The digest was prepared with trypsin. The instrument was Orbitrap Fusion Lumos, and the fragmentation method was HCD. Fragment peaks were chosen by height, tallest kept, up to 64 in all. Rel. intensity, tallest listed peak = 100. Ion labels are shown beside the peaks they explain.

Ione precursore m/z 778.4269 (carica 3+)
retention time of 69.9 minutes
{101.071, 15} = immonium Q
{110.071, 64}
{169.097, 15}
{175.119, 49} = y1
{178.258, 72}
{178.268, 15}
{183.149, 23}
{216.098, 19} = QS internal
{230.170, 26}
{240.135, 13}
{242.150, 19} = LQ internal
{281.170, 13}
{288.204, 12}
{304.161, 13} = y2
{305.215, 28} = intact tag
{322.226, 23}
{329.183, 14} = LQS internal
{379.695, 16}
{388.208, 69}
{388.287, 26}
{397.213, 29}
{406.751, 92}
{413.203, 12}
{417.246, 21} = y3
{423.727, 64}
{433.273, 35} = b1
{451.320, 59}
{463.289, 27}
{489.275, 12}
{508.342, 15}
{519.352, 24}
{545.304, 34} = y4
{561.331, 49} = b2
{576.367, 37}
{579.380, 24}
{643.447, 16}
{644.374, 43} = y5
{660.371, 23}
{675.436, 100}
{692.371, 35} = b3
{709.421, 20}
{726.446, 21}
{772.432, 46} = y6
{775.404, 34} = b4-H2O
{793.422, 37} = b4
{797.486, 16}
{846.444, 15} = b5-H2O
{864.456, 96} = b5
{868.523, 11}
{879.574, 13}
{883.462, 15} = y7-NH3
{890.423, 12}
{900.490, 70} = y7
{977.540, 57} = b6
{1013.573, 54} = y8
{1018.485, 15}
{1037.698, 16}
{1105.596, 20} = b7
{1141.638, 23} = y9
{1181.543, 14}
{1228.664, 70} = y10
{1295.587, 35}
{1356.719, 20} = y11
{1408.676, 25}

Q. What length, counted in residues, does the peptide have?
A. It contains 17 residues.

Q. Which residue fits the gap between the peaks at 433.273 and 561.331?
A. Subtraction gives 128.058, which matches the residue mass of glutamine (Q) (128.059).

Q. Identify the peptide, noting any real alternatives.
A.
1. [+304.2071]-QQMTALQSQLQQVQLER (prob. 99%)

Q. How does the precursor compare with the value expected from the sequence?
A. The theoretical m/z is 778.4237, which gives an error of +4.1 ppm.

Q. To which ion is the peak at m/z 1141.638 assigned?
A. m/z 1141.638 is assigned as y9, that is, the last 9 residues (QLQQVQLER), charge 1+.

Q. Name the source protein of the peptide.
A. Golgin subfamily A member 3 (Golga3, P55937), residues 534 to 550.